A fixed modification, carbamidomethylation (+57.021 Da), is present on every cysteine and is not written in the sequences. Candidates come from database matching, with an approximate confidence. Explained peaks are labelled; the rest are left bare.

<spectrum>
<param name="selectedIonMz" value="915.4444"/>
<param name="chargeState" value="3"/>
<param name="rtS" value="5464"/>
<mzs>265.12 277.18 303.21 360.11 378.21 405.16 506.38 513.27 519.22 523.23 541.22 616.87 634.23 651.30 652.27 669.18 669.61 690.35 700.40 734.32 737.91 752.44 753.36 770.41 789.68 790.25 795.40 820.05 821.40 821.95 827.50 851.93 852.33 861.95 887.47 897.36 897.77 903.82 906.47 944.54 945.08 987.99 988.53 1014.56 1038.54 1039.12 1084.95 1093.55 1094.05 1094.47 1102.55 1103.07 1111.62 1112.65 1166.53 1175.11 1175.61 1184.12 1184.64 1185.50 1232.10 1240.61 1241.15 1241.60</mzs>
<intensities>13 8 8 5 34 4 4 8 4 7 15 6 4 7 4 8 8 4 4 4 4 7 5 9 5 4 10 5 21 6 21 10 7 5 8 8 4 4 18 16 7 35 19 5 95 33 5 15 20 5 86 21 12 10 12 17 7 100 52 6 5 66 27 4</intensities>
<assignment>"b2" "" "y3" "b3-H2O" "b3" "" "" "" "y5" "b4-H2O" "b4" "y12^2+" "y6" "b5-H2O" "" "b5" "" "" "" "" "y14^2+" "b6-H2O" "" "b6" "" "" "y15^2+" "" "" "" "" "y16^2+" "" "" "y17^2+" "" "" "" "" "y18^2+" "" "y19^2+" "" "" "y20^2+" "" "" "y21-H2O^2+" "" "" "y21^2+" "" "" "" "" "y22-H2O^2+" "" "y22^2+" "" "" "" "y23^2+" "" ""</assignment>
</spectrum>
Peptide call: TYLYQTSNALDLESAGNRLDTDGVK, probability 99%
Chemical formula: C117H186N32O44 | Theoretical neutral mass: 2743.3301 Da | Precursor error: -6.8 ppm | Cleavages seen: 14 of 24 | Source protein: Isovaleryl-CoA dehydrogenase (AB1Y20_014616, A0AB34IB45) | Order taken from the database: T1-Y2, L12-E13, S14-L19, T21-D22, G23-K25

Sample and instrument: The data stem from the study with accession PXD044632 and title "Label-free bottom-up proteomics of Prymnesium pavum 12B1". The biological material was derived from Prymnesium parvum. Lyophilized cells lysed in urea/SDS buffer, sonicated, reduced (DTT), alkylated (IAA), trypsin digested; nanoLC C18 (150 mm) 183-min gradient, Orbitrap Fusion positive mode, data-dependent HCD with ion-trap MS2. Recorded for this sample: strain: 12B1; material: lyophilized cell pellet; extract: tryptic peptides (urea/SDS lysate). The peptides come from proteins digested with trypsin. Data were collected with CID fragmentation on Orbitrap Fusion. MS2 resolution: low (0.5 m/z tolerance).